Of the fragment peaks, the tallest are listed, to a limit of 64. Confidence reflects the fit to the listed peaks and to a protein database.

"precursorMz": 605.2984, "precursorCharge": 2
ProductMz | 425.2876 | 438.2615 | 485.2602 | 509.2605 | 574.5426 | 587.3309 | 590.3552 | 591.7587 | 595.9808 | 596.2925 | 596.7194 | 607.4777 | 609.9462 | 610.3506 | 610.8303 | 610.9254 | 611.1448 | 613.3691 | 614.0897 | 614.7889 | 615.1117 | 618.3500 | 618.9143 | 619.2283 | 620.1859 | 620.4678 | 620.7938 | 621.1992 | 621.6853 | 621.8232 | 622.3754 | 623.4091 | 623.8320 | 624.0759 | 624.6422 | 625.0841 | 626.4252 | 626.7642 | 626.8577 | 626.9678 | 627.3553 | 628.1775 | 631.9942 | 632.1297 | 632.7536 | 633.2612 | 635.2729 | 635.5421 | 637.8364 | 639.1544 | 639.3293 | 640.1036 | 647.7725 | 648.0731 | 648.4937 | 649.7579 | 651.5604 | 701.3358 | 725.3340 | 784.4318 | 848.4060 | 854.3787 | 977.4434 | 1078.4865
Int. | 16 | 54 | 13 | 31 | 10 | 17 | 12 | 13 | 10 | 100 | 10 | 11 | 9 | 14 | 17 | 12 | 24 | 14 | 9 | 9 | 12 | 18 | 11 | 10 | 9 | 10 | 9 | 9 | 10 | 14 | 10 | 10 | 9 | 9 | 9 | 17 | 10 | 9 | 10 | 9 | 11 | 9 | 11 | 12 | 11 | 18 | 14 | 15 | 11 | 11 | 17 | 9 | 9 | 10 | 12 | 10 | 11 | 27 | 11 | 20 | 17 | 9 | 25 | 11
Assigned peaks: p-18^2+ 596.2925; y4 509.2605; b6 701.3358; b8 977.4434; b7 848.4060; b4 485.2602; b9 1078.4865; y6 725.3340; y7 854.3787
Ranking: {"IEIEDTFETL": "almost certain, 99%"}
PTMs: none | Elemental formula: C54H84N10O21 | Monoisotopic mass: 1208.5812 Da | Share of listed intensity explained: 26% | Cleavages seen: 6 of 9 | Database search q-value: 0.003 | Species: Homo sapiens | Order not shown by the fragments: I1-I3, D5-T6

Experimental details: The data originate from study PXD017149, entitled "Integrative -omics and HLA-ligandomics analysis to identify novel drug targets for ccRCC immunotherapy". The biological source of the sample is Homo sapiens. Conditions of this sample: material: tumor tissue; clinical group: clear cell renal cell carcinoma; extract: HLA class I peptides (W6/32 immunoprecipitation). The peptides were not produced by a protease digestion step. Fragmentation by CID; spectra measured on LTQ Orbitrap.